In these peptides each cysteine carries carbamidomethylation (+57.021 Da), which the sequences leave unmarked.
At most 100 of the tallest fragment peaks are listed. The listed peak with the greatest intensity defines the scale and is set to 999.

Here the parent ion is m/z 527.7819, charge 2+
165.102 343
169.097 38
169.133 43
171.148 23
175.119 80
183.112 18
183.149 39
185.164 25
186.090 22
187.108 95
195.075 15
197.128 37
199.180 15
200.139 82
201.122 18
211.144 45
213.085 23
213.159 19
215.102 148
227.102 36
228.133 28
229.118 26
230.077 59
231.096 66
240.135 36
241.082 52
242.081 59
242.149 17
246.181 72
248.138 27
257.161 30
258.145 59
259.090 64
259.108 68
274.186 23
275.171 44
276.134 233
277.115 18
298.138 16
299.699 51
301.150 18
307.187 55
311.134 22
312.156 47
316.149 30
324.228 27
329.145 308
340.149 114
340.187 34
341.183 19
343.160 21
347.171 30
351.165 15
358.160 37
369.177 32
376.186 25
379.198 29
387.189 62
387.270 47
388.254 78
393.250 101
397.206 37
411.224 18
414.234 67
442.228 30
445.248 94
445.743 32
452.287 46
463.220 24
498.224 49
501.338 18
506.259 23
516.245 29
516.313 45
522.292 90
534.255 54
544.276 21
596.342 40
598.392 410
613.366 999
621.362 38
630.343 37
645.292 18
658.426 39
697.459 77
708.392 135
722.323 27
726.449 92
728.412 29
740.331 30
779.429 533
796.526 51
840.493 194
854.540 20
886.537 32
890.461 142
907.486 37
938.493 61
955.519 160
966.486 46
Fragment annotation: 246.18 -> y2 +VK, 393.25 -> y3 +F, 522.29 -> y4 +E, 621.36 -> y5 +V, 708.39 -> y6 +S, 779.43 -> y7 +A, 907.49 -> y8 +Q, 276.13 -> b2 +FQ, 347.17 -> b3 +A, 890.46 -> y8-17, 259.11 -> b2-17, 516.25 -> b5-17, 645.29 -> b6-17, 248.14 -> a2, 240.14 -> internal-ASV-18, 258.15 -> internal-ASV, 298.14 -> internal-SVE-18, 316.15 -> internal-SVE, 376.19 -> internal-VEF, 387.19 -> internal-ASVE, 463.22 -> internal-SVEF
Putative IDs:
#1 FQASVEFVK, 99%
Modifications: none
Calculated monoisotopic mass: 1053.5495 Da
Error: -0.2 ppm
Explained intensity: 25%
Bonds covered: 7 of 8
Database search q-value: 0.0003
From protein: Putative carboxymethylenebutenolidase (aq_1997, O67802)
Protein's organism: Aquifex aeolicus
Order not shown by the fragments: V8-K9

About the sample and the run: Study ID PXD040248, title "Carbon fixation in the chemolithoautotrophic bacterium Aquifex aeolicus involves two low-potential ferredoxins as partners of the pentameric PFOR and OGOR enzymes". The biological material was derived from Aquifex aeolicus. Proteolysis: trypsin. Run on Q Exactive, fragmented with HCD.